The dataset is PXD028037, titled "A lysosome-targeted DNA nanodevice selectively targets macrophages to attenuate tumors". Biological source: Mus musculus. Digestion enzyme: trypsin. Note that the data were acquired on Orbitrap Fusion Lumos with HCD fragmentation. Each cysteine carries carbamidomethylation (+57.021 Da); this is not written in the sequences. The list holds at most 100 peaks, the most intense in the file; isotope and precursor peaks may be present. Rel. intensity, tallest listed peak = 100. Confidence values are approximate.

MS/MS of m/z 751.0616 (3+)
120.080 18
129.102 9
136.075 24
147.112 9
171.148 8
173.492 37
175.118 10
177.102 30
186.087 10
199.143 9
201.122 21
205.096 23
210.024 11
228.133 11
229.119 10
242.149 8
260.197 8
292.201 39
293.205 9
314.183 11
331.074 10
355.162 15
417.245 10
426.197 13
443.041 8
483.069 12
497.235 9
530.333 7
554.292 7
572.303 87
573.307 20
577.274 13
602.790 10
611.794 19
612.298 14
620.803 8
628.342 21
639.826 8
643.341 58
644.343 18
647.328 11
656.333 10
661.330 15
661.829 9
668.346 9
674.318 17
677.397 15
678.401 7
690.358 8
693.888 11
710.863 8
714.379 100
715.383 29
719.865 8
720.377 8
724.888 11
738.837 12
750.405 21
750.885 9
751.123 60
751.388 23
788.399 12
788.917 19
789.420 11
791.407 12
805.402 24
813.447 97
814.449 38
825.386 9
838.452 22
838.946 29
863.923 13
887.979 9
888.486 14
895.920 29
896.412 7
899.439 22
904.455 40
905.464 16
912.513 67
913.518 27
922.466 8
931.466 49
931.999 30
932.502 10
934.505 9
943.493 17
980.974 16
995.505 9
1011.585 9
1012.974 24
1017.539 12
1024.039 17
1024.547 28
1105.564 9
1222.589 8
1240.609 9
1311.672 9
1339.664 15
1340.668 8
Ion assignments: none made
ID: no peptide assigned
Measured neutral mass: 2250.163 Da